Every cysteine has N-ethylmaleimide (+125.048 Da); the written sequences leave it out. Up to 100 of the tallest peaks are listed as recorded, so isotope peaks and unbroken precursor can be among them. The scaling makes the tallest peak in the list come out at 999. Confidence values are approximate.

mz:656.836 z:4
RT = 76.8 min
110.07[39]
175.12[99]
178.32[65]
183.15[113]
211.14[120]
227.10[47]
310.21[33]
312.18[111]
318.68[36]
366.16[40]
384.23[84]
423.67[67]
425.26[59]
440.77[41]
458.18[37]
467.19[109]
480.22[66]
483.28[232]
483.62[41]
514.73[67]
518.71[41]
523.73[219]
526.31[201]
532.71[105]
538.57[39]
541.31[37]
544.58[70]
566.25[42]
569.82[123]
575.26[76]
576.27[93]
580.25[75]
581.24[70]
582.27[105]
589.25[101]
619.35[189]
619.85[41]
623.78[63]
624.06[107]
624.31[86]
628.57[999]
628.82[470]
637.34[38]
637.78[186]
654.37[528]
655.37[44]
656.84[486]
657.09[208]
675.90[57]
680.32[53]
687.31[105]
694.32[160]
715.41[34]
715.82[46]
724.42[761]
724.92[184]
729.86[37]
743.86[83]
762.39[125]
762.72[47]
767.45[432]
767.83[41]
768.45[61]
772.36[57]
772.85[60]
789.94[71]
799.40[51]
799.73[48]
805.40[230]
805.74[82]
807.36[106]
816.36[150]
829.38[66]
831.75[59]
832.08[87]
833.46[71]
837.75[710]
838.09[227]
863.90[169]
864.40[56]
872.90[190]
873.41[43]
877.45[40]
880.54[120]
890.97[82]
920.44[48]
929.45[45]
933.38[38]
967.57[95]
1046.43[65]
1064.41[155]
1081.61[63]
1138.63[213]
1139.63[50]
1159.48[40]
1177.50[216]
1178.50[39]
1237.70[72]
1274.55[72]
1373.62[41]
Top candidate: IPEGFYHDSMPLVGNSLIQTIHR
Est. probability: 0.99
Modifications: none; Intensity explained: 81%; Bonds covered: 19 of 22; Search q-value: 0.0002; Measured neutral mass: 2623.315 Da; Stretches of unproven order: G4-H7
Ion assignments: 628.57 -> y22(4+), 724.42 -> y13(2+), 837.75 -> y22(3+), 654.37 -> y5, 656.84 -> prec(4+), 628.82 -> y22(4+)+i, 767.45 -> y6, 483.28 -> y13(3+), 805.40 -> y21(3+), 838.09 -> y22(3+)+i, 523.73 -> b9(2+), 1177.50 -> b10, 1138.63 -> y10, 657.09 -> prec(4+)+i, 526.31 -> y4, 872.90 -> b16(2+), 619.35 -> y11(2+), 637.78 -> b11(2+), 724.92 -> y13(2+)+i, 863.90 -> b16-H2O(2+), 694.32 -> b12(2+), 762.39 -> y20(3+), 569.82 -> y10(2+), 211.14 -> b2, 880.54 -> y7, 183.15 -> a2, 312.18 -> y2, 589.25 -> b10(2+), 175.12 -> y1, 967.57 -> y8, 384.23 -> y6(2+), 743.86 -> b13(2+), 890.97 -> y16(2+), 805.74 -> y21(3+)+i, 580.25 -> b10-H2O(2+), 1237.70 -> y11, 1274.55 -> b11, 833.46 -> y15(2+), 789.94 -> y14(2+), 514.73 -> b9-H2O(2+), 480.22 -> b8(2+), 829.38 -> b15(2+), 1081.61 -> y9, 768.45 -> y6+i, 425.26 -> y3, 772.36 -> b14(2+), 675.90 -> y12(2+), 864.40 -> b16-H2O(2+)+i, 1139.63 -> y10+i, 920.44 -> b17-H2O(2+), 762.72 -> y20(3+)+i, 227.10 -> internal PE, 929.45 -> b17(2+), 655.37 -> y5+i, 873.41 -> b16(2+)+i, 440.77 -> y7(2+), 483.62 -> y13(3+)+i, 1159.48 -> b10-H2O, 110.07 -> Imm-H, 1178.50 -> b10+i, 637.34 -> y5-NH3, 541.31 -> y9(2+), 318.68 -> y5-H2O(2+), 715.41 -> y13-H2O(2+), 310.21 -> internal PLV

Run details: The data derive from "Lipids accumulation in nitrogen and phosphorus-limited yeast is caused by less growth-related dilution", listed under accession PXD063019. The study's record names Yarrowia lipolytica and Rhodotorula toruloides. Experimental condition: strain: IFO0880; material: cells; method: label-free data-dependent acquisition, Orbitrap Fusion Lumos. The digesting enzyme was trypsin. Fragmentation was carried out by HCD.